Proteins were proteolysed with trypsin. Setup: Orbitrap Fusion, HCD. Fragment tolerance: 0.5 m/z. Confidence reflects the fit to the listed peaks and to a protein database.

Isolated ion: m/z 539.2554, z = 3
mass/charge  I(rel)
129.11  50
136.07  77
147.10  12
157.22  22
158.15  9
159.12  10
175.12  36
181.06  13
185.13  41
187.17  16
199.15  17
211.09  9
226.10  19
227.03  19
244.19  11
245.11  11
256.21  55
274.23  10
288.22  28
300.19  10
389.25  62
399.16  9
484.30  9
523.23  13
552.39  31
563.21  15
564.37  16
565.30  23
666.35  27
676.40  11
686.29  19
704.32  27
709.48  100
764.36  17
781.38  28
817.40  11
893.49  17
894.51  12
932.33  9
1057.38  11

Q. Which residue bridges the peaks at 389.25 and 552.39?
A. With a residue mass of 163.06, tyrosine (Y) matches the gap of 163.14.

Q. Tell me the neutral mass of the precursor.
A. Take the m/z, subtract 1.00728, multiply what remains by 3, and you get 1614.744 Da.

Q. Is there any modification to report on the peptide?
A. None.

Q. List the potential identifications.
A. EDADKYLDNYTIR (confidence 0.99)

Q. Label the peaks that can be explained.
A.
136.07  immonium Y
175.12  y1+
288.22  y2+
389.25  y3+
552.39  y4+
666.35  y5+
686.29  y11++
704.32  b6-H2O+
764.36  y6-NH3+
781.38  y6+
817.40  b7-H2O+
1057.38  y8+

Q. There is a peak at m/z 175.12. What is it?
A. At m/z 175.12: y1+, corresponding to the last residue (R), charge 1+.

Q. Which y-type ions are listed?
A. y1, y2, y3, y4, y5, y6, y8 and y11.